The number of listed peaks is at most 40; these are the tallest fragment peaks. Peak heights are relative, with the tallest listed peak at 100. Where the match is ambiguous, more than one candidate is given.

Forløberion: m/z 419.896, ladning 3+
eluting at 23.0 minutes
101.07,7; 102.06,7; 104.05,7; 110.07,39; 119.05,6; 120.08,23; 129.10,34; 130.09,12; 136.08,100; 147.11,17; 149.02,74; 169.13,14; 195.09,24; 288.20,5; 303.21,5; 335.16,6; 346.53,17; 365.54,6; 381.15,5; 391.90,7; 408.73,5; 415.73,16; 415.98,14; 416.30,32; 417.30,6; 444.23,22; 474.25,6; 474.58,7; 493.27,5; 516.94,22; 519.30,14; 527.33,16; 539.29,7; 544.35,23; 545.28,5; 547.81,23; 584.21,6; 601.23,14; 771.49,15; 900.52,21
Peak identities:
136.08 Imm-Y
110.07 Imm-H
129.10 y(1)-H2O
416.30 y(3)
195.09 int GH
547.81 y(9) 2+
544.35 y(4)
900.52 y(7)
346.53 y(8) 3+
147.11 y(1)
527.33 y(4)-NH3
771.49 y(6)
519.30 y(8) 2+
601.23 b(5)
130.09 y(1)-NH3
101.07 Imm-Q
102.06 Imm-E
539.29 y(9)-NH3 2+
584.21 b(5)-NH3
365.54 y(9) 3+
381.15 int HEN
303.21 y(2)
Interpretation: YGHENLQLRK, probability 0.99
Formula: C55H88N18O16
Share of listed intensity explained: 64%
Bonds covered: 9 of 9
Residues the ladder does not order: none

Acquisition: Sample species: Homo sapiens. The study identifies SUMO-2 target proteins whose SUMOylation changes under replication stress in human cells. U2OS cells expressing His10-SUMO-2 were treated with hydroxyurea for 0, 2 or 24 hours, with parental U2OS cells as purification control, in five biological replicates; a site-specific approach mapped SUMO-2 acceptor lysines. Conditions of this sample: strain: U2OS; treatment: hydroxyurea; time: 2 h; extract: His10-SUMO-2 conjugate purification (denaturing). Proteins were cut into peptides with trypsin. Fragmentation used: HCD.